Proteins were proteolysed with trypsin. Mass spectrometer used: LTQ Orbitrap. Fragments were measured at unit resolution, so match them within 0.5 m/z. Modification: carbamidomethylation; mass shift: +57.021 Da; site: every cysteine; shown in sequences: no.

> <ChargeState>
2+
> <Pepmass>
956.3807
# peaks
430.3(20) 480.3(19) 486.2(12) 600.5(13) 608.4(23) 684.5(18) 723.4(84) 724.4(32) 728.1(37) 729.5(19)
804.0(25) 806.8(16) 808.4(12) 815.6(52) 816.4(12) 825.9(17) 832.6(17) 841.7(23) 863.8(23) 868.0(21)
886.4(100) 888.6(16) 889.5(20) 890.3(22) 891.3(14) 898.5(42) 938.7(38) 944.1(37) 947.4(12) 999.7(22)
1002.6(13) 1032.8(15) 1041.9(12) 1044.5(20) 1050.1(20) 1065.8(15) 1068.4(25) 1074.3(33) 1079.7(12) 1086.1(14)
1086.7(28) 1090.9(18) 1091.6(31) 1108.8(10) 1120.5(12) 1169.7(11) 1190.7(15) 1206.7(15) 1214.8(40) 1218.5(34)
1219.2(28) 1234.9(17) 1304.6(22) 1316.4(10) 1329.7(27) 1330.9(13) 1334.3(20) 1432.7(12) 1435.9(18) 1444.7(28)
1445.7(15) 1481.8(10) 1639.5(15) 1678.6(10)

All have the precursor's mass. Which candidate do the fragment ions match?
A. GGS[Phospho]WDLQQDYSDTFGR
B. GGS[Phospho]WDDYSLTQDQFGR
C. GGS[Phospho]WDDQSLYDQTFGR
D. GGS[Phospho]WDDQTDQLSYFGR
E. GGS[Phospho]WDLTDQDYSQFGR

Candidate C.

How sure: 0.98
Peak labels: y4 480.3 | b6-H3PO4 600.5 | y5 608.4 | y6 723.4 | y6 M+1 724.4 | b7-H3PO4 728.1 | b7-H2O 808.4 | y7 886.4 | precursor-H2O^2 947.4 | y8 999.7 | y9 1086.7 | b10-H3PO4 1091.6 | b11-H3PO4 1206.7 | y10 1214.8 | b11 1304.6 | y11 1329.7 | y11 M+1 1330.9 | b12 1432.7 | y12 1444.7 | y12 M+1 1445.7